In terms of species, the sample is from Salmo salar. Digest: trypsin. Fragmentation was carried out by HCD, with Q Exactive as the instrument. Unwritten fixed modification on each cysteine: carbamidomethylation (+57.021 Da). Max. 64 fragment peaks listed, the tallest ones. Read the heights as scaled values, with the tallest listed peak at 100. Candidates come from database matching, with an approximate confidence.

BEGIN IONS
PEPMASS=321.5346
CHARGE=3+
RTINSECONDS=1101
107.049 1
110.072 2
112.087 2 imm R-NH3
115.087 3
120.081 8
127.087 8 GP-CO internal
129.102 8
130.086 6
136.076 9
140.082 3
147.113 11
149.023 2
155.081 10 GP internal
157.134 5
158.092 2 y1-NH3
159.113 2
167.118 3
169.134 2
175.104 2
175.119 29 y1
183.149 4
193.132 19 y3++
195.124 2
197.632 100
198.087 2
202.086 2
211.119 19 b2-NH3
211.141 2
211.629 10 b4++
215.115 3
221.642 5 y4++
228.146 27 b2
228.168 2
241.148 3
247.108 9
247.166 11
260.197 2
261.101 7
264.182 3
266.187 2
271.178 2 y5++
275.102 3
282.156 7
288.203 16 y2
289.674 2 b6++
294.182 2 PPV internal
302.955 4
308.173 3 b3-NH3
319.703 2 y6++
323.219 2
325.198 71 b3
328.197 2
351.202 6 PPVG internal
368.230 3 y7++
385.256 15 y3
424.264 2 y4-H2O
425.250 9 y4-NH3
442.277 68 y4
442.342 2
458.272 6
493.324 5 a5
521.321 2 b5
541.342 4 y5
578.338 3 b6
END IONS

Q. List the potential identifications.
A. ARPPVGPLR
Assignment confidence: 99%

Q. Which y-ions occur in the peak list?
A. y1, y2, y3, y4, y5, y6 and y7.